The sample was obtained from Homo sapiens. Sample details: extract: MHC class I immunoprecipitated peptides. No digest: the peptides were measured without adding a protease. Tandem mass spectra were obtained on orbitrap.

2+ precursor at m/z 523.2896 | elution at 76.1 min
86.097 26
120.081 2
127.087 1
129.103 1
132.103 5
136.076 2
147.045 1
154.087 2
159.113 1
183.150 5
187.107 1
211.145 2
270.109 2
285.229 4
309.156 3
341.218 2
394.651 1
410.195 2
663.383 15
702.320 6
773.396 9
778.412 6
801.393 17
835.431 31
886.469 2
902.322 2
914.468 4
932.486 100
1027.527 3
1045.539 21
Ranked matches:
#1 LPGDFREVL: highly likely
#2 LPGDAKQFGI: less likely
Another sequence also explains some of the peaks.
Modifications: none | Calculated monoisotopic mass: 1044.5604 Da | Intensity explained: 73% | Bonds covered: 5 of 8 | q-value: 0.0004 | Protein match: Neuronal pentraxin-2 (NPTX2, P47972) | Order taken from the database: F5-V8
Assigned peaks under the best match: 86.097 (immonium L/I); 120.081 (immonium F); 132.103 (y1); 183.150 (a2); 211.145 (b2); 270.109 (int PGD); 663.383 (y5); 702.320 (int PGDFRE); 778.412 (y6); 835.431 (y7); 914.468 (b8); 932.486 (y8)